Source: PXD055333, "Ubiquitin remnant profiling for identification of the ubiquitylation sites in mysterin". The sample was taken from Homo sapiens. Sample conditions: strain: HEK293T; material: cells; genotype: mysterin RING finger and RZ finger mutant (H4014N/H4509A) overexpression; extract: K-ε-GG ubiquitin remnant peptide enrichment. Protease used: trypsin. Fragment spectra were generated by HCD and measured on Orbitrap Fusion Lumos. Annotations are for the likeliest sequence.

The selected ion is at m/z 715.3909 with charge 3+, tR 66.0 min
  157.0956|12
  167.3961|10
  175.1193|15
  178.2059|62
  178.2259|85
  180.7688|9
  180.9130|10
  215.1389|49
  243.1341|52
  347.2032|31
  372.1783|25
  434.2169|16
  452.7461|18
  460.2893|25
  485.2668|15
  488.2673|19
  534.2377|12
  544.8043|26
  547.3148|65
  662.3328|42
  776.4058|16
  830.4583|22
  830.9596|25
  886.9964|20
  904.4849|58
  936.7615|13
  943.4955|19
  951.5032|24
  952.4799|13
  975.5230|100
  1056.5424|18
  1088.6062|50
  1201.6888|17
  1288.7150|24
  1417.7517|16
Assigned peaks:
| m/z | ion |
|---|---|
| 175.1193 | y1+ |
| 347.2032 | y3+ |
| 460.2893 | y4+ |
| 547.3148 | y5+ |
| 904.4849 | y7+ |
| 452.7461 | y7++ |
| 975.5230 | y8+ |
| 488.2673 | y8++ |
| 1088.6062 | y9+ |
| 544.8043 | y9++ |
| 1201.6888 | y10+ |
| 1288.7150 | y11+ |
| 1417.7517 | y12+ |
| 830.4583 | y13++ |
| 886.9964 | y14++ |
| 951.5032 | y15++ |
| 243.1341 | b2+ |
| 372.1783 | b3+ |
| 485.2668 | b4+ |
| 1056.5424 | b8+ |
| 215.1389 | a2+ |
| 830.9596 | y13++ 13C |
Suggested sequence: LEELK(gg)ESILADK(gg)SLATR (prob. 85%); something unlisted (prob. 15%)
Modified residues: a diglycine remnant of ubiquitin on K5 and a diglycine remnant of ubiquitin on K12; Molecular formula: C91H158N26O33; Cleavages seen: 13 of 16; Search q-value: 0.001; From protein: 26S proteasome non-ATPase regulatory subunit 10 (PSMD10, O75832); Position in protein: 19-35; Organism: Homo sapiens; Neutral mass: 2143.151 Da